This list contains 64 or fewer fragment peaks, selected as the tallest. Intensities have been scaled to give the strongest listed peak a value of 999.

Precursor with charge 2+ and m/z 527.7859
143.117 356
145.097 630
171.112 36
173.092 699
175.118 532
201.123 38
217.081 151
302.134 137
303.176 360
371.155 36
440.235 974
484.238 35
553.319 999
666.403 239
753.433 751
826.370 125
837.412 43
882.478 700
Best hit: TAESLIGAHR (high)
Molecular formula: C44H75N15O15 | Matched intensity: 92% | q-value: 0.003 | Residues whose order the peaks leave open: T1-A2, G7-H9
Peak assignments: 143.117 -> internal-IG-CO | 145.097 -> a2 | 171.112 -> internal-IG | 173.092 -> b2 | 175.118 -> y1 | 201.123 -> internal-SL | 217.081 -> internal-ES | 302.134 -> b3 | 371.155 -> b4-H2O | 440.235 -> y4 | 484.238 -> b5-H2O | 553.319 -> y5 | 666.403 -> y6 | 753.433 -> y7 | 882.478 -> y8

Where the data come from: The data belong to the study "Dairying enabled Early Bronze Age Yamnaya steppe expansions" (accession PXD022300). Recorded for this sample: organism: Homo sapiens; material: dental calculus (ancient). Cleaved with trypsin. The spectra were recorded on Q Exactive HF.